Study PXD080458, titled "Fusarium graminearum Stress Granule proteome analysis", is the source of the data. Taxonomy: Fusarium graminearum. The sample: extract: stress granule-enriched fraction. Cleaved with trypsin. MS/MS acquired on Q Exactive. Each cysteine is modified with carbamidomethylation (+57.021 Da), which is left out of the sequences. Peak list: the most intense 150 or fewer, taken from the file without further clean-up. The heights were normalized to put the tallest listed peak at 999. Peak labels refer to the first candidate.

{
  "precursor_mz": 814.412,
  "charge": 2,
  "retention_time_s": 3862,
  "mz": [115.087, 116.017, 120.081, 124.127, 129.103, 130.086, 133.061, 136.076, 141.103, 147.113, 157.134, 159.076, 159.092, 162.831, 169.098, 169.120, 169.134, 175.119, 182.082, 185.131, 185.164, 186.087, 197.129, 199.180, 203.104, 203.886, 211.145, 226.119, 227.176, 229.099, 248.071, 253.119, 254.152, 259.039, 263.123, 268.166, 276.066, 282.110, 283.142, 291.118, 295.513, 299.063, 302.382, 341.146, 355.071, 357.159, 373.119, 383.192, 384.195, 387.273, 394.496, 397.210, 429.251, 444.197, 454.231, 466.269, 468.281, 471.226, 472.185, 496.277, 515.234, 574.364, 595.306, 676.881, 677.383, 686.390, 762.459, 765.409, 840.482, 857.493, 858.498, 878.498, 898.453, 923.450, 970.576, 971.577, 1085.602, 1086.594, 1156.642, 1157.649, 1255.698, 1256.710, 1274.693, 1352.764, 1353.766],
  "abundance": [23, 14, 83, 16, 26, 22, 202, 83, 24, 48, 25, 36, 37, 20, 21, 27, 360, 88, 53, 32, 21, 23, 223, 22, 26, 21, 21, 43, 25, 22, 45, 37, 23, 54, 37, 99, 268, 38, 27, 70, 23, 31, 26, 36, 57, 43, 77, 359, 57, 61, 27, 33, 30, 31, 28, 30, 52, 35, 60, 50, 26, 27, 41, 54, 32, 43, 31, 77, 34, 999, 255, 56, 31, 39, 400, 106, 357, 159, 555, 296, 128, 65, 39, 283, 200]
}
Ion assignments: y1 (175.119), y3 (387.273), y7 (857.493), y7++ (429.251), y8 (970.576), y9 (1085.602), y10 (1156.642), y11 (1255.698), y12 (1352.764), y12++ (676.881), b2 (276.066), b3 (373.119), b4 (472.185), a2 (248.071), int. PV-CO (169.134), int. PV (197.129), int. LP (211.145), int. PM (229.099), int. PVA (268.166), int. CPV (357.159), int. PVAD (383.192), int. ADLP (397.210), int. PMLE (471.226), int. PVADL (496.277), int. PVAD M+1 (384.195), y12++ M+1 (677.383), y7 M+1 (858.498), y8 M+1 (971.577), y10 M+1 (1157.649), y11 M+1 (1256.710), y12 M+1 (1353.766)
Peptide: DCPVADLPMLEIVR
Chance of being right: 0.99
Mods: only the fixed ones
Bond coverage: 8 of 13
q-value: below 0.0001
Protein match: Imidazole glycerol phosphate synthase hisHF (FUG_LOCUS179030, A0A2H3GXZ0)
Residues: 299-312
Species: Gibberella zeae
Observed mass: 1626.809 Da
Residues the ladder does not order: D1-C2, P8-E11, I12-V13